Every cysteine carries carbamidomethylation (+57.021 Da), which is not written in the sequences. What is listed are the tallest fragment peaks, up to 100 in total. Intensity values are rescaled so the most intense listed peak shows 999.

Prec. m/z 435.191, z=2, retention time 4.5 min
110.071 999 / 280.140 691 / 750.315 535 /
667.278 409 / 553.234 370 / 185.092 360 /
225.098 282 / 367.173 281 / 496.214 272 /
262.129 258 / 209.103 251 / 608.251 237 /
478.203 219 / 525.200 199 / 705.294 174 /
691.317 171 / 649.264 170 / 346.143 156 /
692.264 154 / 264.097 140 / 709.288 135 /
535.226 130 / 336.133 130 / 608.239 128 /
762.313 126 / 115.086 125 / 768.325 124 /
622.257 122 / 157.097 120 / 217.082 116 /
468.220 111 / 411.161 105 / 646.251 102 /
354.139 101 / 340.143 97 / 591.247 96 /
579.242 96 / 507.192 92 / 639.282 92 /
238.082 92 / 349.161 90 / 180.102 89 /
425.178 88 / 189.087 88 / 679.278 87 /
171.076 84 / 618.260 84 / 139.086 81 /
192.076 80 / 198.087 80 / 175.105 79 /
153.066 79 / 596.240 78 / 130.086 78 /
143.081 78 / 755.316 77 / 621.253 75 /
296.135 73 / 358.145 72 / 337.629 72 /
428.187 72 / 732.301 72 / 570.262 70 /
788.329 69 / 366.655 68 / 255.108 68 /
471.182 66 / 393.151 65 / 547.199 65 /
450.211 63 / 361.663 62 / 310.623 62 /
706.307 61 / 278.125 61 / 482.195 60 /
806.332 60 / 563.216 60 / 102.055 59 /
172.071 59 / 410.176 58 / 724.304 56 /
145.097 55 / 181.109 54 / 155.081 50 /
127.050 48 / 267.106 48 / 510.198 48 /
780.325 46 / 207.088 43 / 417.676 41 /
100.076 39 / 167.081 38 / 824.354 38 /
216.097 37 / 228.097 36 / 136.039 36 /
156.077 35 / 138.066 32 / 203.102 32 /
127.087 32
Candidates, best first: {"TDHEDPR": "moderate"}
Peak identities:
- 768.325: y6
- 217.082: b2
- 354.139: b3
- 750.315: y6-H2O
- 336.133: b3-H2O
- 189.087: a2
- 102.055: imm(E)
- 110.071: imm(H)

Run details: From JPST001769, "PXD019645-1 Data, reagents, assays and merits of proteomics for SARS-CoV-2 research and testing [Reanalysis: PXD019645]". Proteins were proteolysed with trypsin. Instrument: Orbitrap Fusion Lumos.